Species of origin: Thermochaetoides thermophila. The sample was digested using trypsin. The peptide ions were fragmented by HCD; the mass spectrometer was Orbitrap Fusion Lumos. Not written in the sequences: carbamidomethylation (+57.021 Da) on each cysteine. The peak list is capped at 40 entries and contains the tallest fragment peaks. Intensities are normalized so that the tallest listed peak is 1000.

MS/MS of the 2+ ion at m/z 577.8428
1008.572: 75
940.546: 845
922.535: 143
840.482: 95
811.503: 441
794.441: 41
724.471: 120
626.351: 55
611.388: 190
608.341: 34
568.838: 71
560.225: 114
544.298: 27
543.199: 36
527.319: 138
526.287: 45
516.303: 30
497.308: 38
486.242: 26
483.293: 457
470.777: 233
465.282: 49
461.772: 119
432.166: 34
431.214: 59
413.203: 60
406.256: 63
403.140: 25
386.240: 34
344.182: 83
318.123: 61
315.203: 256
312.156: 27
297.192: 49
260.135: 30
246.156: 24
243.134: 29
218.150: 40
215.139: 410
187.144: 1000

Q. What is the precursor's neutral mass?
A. 1153.671 Da, i.e. (m/z − 1.00728) × 2.

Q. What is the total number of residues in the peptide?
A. 11 amino acid residues.

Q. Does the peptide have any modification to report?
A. The answer is no.

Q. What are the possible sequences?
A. TLESLKPAPAK (confidence 0.99)

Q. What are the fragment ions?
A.
187.144	a2
215.139	b2
218.150	y2
243.134	internal-LE
297.192	y3-18
315.203	y3
344.182	b3
386.240	y4
406.256	y8^2
413.203	b4-18
431.214	b4
461.772	y9-18^2
470.777	y9^2
483.293	y5
516.303	a5
526.287	b5-18
527.319	y10^2
544.298	b5
568.838	p-18^2
611.388	y6
724.471	y7
811.503	y8
840.482	b8
922.535	y9-18
940.546	y9
1008.572	b10